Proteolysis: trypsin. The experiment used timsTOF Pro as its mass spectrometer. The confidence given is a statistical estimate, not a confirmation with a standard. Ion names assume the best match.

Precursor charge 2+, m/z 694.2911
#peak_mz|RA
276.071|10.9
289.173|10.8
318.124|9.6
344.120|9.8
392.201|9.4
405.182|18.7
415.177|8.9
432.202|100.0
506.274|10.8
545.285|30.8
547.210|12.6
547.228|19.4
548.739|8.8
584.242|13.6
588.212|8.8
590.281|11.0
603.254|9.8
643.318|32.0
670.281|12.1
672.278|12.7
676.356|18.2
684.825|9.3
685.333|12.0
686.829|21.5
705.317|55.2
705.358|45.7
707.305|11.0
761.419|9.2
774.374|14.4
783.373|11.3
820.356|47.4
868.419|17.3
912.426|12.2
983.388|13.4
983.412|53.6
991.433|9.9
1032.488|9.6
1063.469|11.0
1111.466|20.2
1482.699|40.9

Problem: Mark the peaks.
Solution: 432.20 (y3) | 705.32 (y5) | 983.41 (y7) | 820.36 (y6) | 545.29 (y4) | 1111.47 (y8) | 547.23 (y8-H2O^2) | 405.18 (b3) | 318.12 (y2-NH3) | 415.18 (y3-NH3)

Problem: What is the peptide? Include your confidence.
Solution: FEQYDC(cam)LPC(cam)R (confidence 99%)

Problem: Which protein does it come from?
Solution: Uncharacterized protein tam6, mitochondrial (tam6, G2TRJ5), residues 21 to 30.

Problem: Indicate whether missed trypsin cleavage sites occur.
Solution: Missed cleavages: none.